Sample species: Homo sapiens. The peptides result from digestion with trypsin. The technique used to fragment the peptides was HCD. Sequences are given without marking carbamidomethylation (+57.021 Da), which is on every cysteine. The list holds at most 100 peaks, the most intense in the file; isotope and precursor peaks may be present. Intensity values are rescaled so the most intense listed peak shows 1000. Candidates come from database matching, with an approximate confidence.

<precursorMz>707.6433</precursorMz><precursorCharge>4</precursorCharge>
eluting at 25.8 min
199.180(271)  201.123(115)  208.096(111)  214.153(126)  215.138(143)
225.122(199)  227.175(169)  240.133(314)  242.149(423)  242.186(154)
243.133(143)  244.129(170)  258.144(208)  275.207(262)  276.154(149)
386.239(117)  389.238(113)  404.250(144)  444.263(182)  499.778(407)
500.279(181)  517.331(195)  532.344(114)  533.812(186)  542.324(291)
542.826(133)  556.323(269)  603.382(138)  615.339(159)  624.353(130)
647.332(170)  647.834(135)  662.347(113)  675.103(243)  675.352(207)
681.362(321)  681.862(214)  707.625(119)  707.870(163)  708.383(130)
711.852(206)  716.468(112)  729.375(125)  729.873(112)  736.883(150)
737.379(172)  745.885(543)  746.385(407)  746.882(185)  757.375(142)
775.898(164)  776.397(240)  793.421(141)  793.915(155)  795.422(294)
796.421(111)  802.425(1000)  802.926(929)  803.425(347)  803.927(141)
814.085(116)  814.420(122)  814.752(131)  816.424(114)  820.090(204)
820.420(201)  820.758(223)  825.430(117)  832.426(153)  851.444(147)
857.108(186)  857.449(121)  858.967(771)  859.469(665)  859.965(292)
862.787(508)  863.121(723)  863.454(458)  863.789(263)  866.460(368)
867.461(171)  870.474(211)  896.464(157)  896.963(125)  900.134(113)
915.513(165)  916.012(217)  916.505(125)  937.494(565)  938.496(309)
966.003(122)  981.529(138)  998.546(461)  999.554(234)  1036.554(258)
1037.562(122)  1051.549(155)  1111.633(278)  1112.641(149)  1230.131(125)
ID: LKKLEEEQIILEDQNCKLAKEKK, 99%
Modified residues: only the fixed ones | Theoretical neutral mass: 2826.5525 Da | Mass error: -3.0 ppm | Explained intensity: 55% | Bonds covered: 12 of 22 | From protein: Myosin-9 (MYH9, P35579) | Protein's organism: Homo sapiens | Precursor neutral mass: 2826.544 Da | Order taken from the database: L1-K2, L4-Q8, D13-K17
Assigned peaks: [(802.425, "y13^2"), (802.926, "y13^2+i"), (858.967, "y14^2"), (859.469, "y14^2+i"), (745.885, "y12^2"), (998.546, "b8"), (242.149, "int QI"), (746.385, "y12^2+i"), (499.778, "b8^2"), (803.425, "y13^2+2i"), (681.362, "y11^2"), (240.133, "int KE-18"), (859.965, "y14^2+2i"), (1111.633, "b9"), (199.180, "int II-28"), (556.323, "b9^2"), (275.207, "y2"), (999.554, "b8+i"), (820.758, "y20^3+2i"), (916.012, "y15^2+i"), (681.862, "y11^2+i"), (258.144, "int KE"), (820.090, "y20^3"), (820.420, "y20^3+i"), (225.122, "int LE-18"), (746.882, "y12^2+2i"), (500.279, "b8^2+i"), (737.379, "y12-18^2+i"), (227.175, "int II"), (915.513, "y15^2"), (615.339, "y10-17^2"), (793.915, "y13-17^2"), (242.186, "b2"), (736.883, "y12-18^2"), (1112.641, "b9+i"), (404.250, "y3"), (243.133, "int LE"), (215.138, "int LE-28"), (793.421, "y13-18^2"), (803.927, "y13^2+3i"), (981.529, "b8-17"), (603.382, "y5"), (214.153, "int QI-28"), (386.239, "y3-18"), (532.344, "y4"), (716.468, "y6")]